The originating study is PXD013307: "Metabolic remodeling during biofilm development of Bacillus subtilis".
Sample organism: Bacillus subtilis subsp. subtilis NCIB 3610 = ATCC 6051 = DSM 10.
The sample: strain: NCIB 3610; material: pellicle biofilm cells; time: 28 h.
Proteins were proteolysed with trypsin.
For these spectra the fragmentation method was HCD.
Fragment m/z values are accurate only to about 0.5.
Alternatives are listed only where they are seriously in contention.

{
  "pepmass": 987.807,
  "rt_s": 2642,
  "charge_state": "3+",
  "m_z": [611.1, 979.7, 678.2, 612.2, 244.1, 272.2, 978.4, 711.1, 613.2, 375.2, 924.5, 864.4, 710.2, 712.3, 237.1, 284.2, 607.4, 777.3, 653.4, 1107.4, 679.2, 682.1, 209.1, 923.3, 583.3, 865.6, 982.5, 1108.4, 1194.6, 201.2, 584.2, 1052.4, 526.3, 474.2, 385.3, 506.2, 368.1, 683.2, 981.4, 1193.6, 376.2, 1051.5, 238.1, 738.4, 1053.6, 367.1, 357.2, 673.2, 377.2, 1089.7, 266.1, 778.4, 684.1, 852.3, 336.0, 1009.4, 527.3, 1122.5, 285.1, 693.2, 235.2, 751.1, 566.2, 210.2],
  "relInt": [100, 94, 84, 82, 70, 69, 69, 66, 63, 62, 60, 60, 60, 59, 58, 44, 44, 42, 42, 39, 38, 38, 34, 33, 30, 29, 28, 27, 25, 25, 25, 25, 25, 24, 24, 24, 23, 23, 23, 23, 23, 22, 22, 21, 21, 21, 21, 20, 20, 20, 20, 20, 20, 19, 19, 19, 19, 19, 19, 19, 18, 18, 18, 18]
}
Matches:
- SLAIC[Carbamidomethyl]PHTELANEYGPTENSVATTVMR | 99%
Modifications: carbamidomethylation on C5; Calculated mass: 2960.4008 Da; Explained intensity: 38%; Protein match: Plipastatin synthase subunit D (ppsD, P94459); Protein positions: 2808-2834
Assigned peaks:
| m/z | ion |
|---|---|
| 678.2 | y6+ |
| 244.1 | a3+ |
| 272.2 | b3+ |
| 978.4 | y9+ |
| 864.4 | y8+ |
| 607.4 | y5+ |
| 777.3 | y7+ |
| 653.4 | y12++ |
| 1107.4 | y10+ |
| 679.2 | y6+ 13C |
| 682.1 | y13++ |
| 865.6 | y8+ 13C |
| 1108.4 | y10+ 13C |
| 201.2 | b2+ |
| 385.3 | b4+ |
| 506.2 | y4+ |
| 981.4 | a9+ |
| 1193.6 | b11+ |
| 367.1 | b4-H2O+ |
| 778.4 | y7+ 13C |
| 852.3 | a8+ |
| 1009.4 | b9+ |
| 1122.5 | b10+ |